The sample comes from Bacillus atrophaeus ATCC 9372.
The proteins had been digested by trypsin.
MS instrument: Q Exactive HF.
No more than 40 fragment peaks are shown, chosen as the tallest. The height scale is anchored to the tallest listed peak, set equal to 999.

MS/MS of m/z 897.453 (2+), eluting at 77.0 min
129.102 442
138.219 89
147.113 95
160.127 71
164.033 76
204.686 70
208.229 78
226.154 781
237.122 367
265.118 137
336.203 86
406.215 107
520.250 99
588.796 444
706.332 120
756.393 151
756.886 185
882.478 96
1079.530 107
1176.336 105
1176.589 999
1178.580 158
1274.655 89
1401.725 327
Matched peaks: y1 +K 147.113, y3 +C(cam)V 406.215, y4 +N 520.250, y5 +W 706.332, y8 +PYI 1079.530, y9 +P 1176.589, y9^2+ 588.796, y11 +PK 1401.725, b2 +TY 265.118, b10 1274.655, y1-18 129.102, y12-17^2+ 756.886, a2 237.122, int. PK 226.154
Proposed peptide: TYQPKPPYIWNC(cam)VK
Match confidence: very strong
Runners-up: none in contention
Molecular formula: C85H124N20O21S
Explained intensity: 81%
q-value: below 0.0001
From protein: Stage V sporulation protein AC (BATR1942_09990, A0ABM5LYG8)
Position in protein: 14-27
Taxon: Bacillus atrophaeus
Measured neutral mass: 1792.891 Da